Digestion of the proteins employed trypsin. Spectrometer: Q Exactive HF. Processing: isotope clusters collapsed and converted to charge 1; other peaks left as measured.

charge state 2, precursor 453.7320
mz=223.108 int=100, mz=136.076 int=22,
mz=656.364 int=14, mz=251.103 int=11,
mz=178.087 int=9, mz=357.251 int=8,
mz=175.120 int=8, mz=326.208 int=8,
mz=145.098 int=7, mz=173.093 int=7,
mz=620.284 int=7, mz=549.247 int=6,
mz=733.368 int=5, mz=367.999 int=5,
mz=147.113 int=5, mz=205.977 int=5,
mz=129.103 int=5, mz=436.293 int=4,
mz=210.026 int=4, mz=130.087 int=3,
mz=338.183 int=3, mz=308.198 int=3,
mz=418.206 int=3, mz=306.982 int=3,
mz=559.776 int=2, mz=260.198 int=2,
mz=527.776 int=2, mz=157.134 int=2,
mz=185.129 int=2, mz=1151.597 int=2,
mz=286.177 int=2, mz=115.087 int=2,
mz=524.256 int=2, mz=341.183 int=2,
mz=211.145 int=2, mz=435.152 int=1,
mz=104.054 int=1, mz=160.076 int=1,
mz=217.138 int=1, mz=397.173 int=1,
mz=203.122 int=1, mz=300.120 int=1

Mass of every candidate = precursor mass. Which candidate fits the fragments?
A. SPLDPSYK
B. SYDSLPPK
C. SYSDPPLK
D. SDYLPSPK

Candidate C, SYSDPPLK. Matched b and y ions: 1 for A, 3 for B, 5 for C and 1 for D.

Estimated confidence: confident, 98%
Interpreted peaks: y1-H2O 129.10, y1-NH3 130.09, imm Y 136.08, y1 147.11, int PL 211.15, a2 223.11, b2 251.10, y2 260.20, int SDP 300.12, int PPL 308.20, y3 357.25, int SDPP 397.17, b4-H2O 435.15, y4-H2O 436.29, y6 656.36